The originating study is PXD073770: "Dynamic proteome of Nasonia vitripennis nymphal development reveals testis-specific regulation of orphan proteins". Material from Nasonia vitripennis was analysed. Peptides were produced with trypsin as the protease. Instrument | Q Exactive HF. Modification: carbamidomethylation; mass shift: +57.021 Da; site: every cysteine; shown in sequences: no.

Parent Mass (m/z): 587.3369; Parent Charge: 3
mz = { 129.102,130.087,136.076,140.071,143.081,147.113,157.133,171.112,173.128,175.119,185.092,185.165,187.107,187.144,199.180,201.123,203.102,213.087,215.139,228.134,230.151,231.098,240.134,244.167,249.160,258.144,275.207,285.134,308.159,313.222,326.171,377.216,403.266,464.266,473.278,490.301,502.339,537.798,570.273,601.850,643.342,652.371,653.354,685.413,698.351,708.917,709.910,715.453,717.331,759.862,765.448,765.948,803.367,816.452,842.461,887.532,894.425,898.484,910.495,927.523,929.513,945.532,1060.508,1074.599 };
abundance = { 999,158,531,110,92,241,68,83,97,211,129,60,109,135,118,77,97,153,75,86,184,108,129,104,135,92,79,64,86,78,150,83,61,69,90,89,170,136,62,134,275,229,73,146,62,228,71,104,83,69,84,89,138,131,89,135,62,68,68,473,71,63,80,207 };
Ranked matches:
  ETILTKFPDNVVQKK	almost certain
Modifications: none
Calculated mass: 1758.9880 Da
Mass error: +0.5 ppm
Intensity explained: 49%
Bond coverage: 11 of 14
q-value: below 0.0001
From protein: Flavin-containing monooxygenase (100124247, A0A7M7GI64)
Precursor neutral mass: 1758.989 Da
Fragment annotation:
129.10 → y1-H2O
927.52 → y8
147.11 → y1
652.37 → y11 2+
708.92 → y12 2+
1074.60 → y9
502.34 → y4
130.09 → y1-NH3
213.09 → b2-H2O
326.17 → b3-H2O
537.80 → y9 2+
601.85 → y10 2+
816.45 → b7-NH3
231.10 → b2
715.45 → y6
203.10 → a2
490.30 → int(LTKF)
765.95 → y13 2+ iso1
765.45 → y13 2+
377.22 → int(TKF)
275.21 → y2
464.27 → y8 2+
910.50 → y8-NH3
403.27 → y3